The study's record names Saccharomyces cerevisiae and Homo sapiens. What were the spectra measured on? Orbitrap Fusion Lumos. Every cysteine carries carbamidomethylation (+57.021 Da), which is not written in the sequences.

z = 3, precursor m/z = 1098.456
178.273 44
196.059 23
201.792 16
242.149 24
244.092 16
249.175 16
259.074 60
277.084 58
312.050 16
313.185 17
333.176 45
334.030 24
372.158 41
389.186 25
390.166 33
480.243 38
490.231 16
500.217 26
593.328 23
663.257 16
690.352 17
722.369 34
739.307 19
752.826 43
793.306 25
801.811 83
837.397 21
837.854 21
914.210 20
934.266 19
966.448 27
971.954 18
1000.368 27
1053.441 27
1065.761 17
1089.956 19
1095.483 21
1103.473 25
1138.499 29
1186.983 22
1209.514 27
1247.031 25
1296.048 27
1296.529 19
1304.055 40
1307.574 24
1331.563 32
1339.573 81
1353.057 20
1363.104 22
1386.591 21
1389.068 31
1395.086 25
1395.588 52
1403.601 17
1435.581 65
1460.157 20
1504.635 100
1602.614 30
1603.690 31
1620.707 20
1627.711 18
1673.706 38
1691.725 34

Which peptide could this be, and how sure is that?
EM(+15.99)LQANAM(+15.99)GLRDEEAPS(+79.97)ENEEDELFGEK
Confidence: 99%

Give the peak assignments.
y3 (333.176); y4 (480.243); y5 (593.328); y6 (722.369); y7 (837.397); y8 (966.448); y9 (1095.483); y10 (1209.514); y13 (1602.614); y13++ (801.811); y20++ (1186.983); y23++ (1353.057); b2 (277.084); b3 (390.166); b14 (1620.707); b15 (1691.725); y13-H3PO4 (1504.635); y13-H3PO4++ (752.826); y13-NH3++ (793.306); y22-H3PO4++ (1247.031); y23-H3PO4++ (1304.055); y24-H3PO4++ (1339.573); y25-H3PO4++ (1403.601); y26-H3PO4++ (1460.157); b2-H2O (259.074); b3-H2O (372.158); b4-H2O (500.217); b14-NH3 (1603.690); b15-NH3++ (837.854); int(LQ) (242.149); int(EN) (244.092); int(LQA) (313.185); int(M(+15.99)LQ) (389.186)

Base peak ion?
The peak at m/z 1504.635 belongs to y13-H3PO4, i.e. the last 13 residues (PSENEEDELFGEK), charge 1+ after loss of phosphoric acid.

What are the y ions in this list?
y3, y4, y5, y6, y7, y8, y9, y10, y13, y20 and y23.

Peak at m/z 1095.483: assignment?
m/z 1095.483, ion y9, the last 9 residues (EEDELFGEK), charge 1+.

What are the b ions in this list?
b2, b3, b14 and b15.